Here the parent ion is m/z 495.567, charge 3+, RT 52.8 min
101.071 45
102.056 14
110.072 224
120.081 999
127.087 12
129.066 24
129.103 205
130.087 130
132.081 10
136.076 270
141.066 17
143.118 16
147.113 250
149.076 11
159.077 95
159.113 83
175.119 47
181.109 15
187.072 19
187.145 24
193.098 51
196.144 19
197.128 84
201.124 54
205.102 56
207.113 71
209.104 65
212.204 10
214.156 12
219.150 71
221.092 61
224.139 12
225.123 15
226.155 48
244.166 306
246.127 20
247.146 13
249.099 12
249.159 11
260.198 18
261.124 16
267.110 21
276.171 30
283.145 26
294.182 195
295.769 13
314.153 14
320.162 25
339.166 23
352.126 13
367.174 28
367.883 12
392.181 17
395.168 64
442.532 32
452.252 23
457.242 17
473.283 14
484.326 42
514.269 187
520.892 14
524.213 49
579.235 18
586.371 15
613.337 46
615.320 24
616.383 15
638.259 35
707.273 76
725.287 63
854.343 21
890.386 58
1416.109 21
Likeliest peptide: no peptide assigned
Neutral mass: 1483.679 Da

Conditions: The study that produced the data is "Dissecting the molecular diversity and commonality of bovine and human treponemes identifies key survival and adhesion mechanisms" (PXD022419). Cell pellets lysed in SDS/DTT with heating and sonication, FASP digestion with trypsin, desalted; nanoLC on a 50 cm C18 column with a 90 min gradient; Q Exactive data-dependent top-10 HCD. Sample details: organism: Treponema sp. T19; material: cell pellet. Digestion enzyme: trypsin. Spectra were acquired on Q Exactive.